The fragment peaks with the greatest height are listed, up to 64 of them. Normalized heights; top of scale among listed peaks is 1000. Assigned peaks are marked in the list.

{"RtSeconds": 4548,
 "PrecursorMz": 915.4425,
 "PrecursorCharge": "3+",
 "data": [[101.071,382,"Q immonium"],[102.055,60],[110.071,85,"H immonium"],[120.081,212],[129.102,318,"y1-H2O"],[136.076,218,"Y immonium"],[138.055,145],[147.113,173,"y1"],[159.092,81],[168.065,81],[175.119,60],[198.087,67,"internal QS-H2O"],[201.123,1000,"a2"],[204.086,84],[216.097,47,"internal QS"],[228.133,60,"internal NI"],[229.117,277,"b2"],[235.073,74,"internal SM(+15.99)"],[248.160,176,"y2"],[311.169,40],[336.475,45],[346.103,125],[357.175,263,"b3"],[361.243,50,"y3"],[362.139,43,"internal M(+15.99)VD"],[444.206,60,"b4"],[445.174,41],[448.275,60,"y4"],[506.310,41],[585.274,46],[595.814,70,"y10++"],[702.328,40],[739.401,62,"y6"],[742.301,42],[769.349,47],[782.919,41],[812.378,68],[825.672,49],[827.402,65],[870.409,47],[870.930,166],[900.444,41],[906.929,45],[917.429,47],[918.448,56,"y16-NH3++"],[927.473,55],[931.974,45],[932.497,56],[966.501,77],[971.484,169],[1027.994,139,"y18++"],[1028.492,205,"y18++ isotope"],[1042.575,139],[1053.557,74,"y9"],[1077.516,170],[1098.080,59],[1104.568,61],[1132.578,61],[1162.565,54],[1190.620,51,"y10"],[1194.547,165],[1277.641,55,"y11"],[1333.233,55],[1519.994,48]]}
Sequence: DIQSM(+15.99)VDSIYADLSHSNIYQSITK, 99%
Mods: oxidation on M5 | Elemental formula: C118H186N30O43S | Error: +1.7 ppm | Intensity explained: 58% | Cleavages seen: 12 of 23 | Order taken from the database: D1-I2, M5-V6, D7-L13, S16-I18, Y19-Q20

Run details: Source organism: Homo sapiens. Sample details: material: ejaculated spermatozoa. Proteins were cut into peptides with trypsin. Precursor fragmentation: HCD.